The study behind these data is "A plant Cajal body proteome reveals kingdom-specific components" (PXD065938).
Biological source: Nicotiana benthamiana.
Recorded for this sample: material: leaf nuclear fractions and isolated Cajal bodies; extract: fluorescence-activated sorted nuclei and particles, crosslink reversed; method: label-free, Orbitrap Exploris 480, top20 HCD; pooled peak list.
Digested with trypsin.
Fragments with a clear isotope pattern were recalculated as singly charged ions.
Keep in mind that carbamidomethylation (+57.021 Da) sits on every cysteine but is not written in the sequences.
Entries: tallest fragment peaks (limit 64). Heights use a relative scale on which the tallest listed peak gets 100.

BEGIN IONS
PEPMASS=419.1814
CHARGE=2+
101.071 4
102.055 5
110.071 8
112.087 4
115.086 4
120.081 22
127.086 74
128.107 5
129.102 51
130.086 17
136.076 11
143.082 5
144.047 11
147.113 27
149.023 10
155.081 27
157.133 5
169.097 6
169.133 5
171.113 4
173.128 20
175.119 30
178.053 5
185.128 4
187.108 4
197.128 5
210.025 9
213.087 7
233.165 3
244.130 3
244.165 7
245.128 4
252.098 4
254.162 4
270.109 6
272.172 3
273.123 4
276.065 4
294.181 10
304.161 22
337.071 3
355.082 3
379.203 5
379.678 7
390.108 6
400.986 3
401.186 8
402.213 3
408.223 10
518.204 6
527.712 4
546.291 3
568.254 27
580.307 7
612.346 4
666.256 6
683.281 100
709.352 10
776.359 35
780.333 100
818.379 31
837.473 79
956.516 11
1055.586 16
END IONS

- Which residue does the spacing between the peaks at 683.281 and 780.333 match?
  A difference of 97.052 is observed; it matches proline (P), residue mass 97.053.

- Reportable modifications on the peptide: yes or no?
  No, none to report.

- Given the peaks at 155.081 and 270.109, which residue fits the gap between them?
  The step is 115.028; aspartate (D) has residue mass 115.027 and matches it.

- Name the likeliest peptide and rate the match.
  1. GPDCNFK 99%

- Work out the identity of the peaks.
  120.08 -> imm. F | 127.09 -> a2 | 129.10 -> y1-18 | 130.09 -> y1-17 | 147.11 -> y1 | 155.08 -> b2 | 213.09 -> internal-PD | 252.10 -> b3-18 | 270.11 -> b3 | 276.07 -> internal-DC | 294.18 -> y2 | 390.11 -> internal-DCN | 408.22 -> y3 | 568.25 -> y4 | 666.26 -> y5-17 | 683.28 -> y5 | 780.33 -> y6